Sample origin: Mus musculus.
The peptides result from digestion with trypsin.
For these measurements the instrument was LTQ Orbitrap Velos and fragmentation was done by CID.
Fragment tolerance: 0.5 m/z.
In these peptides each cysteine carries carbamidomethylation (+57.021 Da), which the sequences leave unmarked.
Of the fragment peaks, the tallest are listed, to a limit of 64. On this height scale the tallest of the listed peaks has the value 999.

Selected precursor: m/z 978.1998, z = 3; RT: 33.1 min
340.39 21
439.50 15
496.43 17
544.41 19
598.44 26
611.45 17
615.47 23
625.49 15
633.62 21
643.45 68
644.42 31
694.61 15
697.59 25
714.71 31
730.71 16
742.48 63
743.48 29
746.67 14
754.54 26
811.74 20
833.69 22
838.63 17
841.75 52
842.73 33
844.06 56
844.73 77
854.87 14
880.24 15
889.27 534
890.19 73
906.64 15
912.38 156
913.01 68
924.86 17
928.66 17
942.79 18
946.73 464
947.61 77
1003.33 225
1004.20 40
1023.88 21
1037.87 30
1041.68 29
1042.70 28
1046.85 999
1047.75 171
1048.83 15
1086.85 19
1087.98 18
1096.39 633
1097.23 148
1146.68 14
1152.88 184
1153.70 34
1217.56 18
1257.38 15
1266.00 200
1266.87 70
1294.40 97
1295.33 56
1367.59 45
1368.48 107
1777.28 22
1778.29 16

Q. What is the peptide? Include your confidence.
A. VVFGPELVSLDPEEQFTVLSLSAGR[Label:13C(6)15N(4)]PK[Label:13C(6)15N(2)]
Match probability: 99%

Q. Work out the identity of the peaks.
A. 633.62 y6, 833.69 y8, 946.73 y9, 1777.28 y16, 889.27 y16++, 1003.33 y18++, 1046.85 y19++, 1096.39 y20++, 1152.88 y21++, 1266.00 y23++, 1294.40 y24++, 912.38 y25+++, 742.48 b7, 841.75 b8, 1041.68 b10, 615.47 y6-H2O, 1037.87 y19-H2O++, 743.48 b7 isotope, 842.73 b8 isotope, 947.61 y9 isotope, 1778.29 y16 isotope

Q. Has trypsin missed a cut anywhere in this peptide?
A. No.

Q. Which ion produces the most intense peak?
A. At m/z 1046.85 the ion is y19++, which denotes the last 19 residues (SLDPEEQFTVLSLSAGRPK), charge 2+.

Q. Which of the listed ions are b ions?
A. b7, b8 and b10.

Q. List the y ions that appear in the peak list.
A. y6, y8, y9, y16, y18, y19, y20, y21, y23, y24 and y25.